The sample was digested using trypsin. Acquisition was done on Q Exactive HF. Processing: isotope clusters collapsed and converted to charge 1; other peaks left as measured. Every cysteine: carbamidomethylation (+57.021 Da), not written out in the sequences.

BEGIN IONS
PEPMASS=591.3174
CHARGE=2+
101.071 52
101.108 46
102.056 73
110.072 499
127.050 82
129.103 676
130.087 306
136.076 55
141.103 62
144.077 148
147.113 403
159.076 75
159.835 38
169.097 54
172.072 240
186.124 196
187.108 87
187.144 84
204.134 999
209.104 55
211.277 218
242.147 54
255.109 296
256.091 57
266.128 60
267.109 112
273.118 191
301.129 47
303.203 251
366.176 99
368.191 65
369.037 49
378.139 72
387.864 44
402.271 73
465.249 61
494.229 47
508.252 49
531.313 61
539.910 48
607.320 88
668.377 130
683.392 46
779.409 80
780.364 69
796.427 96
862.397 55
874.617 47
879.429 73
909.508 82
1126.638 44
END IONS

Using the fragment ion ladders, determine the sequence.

The precursor m/z of 591.3174 at charge 2+ translates to a neutral mass of 1180.620 Da.

y series, C-terminal end first, starting from the mass of water plus a proton (19.018):
y1 147.113: +128.095 = K
y2 204.134: +57.021 = G
y3 303.203: +99.069 = V
y4 402.271: +99.068 = V
y5 531.313: +129.042 = E
y6 668.377: +137.064 = H
y7 796.427: +128.050 = Q
y8 909.508: +113.081 = L/I
Intact peptide (MH+) less the final y ion: 272.12 = a gap that this step does not resolve

Here is the b series, read from the N-terminus and starting from a proton (1.007):
b2 172.072: +171.065 = a gap that may be G + N (this step gives no order)
b3 273.118: +101.046 = T
b ion 780.364: +507.246 = a gap that this step does not resolve
b ion 879.429: +99.065 = V
Final b -> MH+ less water: 284.19 = a gap that may be K + R (this step gives no order)

Putting the steps together: <gap 171.065>TLQHEVVGK. This is not a full sequence. Each L may be isoleucine.

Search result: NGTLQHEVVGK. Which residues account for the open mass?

NG weighs 171.064, for the gap of 171.065.
The whole peptide comes to 1180.620 Da, against 1180.620 measured.

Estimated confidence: 99%
Peaks accounted for:
- y1, 147.113
- y2, 204.134
- y3, 303.203
- y4, 402.271
- y5, 531.313
- y6, 668.377
- y7, 796.427
- y8, 909.508
- b2, 172.072
- b3, 273.118
- b7, 780.364
- b8, 879.429
- y1-H2O, 129.103
- y1-NH3, 130.087
- y2-H2O, 186.124
- y2-NH3, 187.108
- y7-NH3, 779.409
- b3-H2O, 255.109
- b3-NH3, 256.091
- b4-H2O, 368.191
- b8-NH3, 862.397
- a2, 144.077
- internal-GT, 159.076
- internal-HE, 267.109
- internal-HEV, 366.176
- internal-LQHE, 508.252
- Q immonium, 101.071
- K immonium, 101.108
- E immonium, 102.056
- H immonium, 110.072